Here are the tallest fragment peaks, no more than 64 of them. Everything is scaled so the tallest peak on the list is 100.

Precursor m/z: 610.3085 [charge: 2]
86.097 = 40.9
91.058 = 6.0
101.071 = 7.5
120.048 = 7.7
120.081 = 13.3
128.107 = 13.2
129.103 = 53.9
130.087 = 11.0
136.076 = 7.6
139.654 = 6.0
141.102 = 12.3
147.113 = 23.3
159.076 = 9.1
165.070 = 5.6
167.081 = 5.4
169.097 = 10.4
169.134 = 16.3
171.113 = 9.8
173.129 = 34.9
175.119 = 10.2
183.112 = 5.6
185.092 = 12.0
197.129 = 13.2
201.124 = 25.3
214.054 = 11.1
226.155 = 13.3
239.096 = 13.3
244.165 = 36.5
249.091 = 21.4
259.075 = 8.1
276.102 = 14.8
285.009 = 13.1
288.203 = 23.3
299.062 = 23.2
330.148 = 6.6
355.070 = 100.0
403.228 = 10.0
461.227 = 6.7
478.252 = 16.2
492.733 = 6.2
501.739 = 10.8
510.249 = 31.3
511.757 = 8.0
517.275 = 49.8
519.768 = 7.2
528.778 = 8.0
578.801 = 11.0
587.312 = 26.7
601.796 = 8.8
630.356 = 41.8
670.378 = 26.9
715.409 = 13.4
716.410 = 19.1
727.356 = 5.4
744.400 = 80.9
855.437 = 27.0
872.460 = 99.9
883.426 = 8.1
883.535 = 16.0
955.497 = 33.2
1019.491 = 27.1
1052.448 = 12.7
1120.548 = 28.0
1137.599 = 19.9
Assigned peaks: 86.097 immonium L/I; 101.071 immonium Q; 173.129 a2; 183.112 b2-H2O; 201.124 b2; 249.091 int TM[Oxidation]; 276.102 int M[Oxidation]Q; 288.203 y2; 330.148 b3-H2O; 403.228 y3; 478.252 y8-CH4SO^2; 501.739 y8-NH3^2; 510.249 y8^2; 517.275 y4; 601.796 parent-NH3^2; 630.356 y5; 744.400 y6; 855.437 y7-NH3; 872.460 y7; 955.497 y8-CH4SO; 1019.491 y8; 1120.548 y9
Match: VTM[Oxidation]QNLNDRL
Reliability: 99%
Molecular formula: C49H86N16O18S | Intensity explained: 49% | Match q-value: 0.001

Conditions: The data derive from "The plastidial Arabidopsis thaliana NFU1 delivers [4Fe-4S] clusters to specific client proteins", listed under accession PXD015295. Sample species: Arabidopsis thaliana. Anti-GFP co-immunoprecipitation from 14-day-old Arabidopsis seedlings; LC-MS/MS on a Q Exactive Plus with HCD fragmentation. Experimental condition: material: seedlings; time: 14 days; extract: anti-GFP co-immunoprecipitate. The protease used was trypsin. Multiply charged fragments may be listed at their singly charged m/z, since the data were charge-deconvoluted.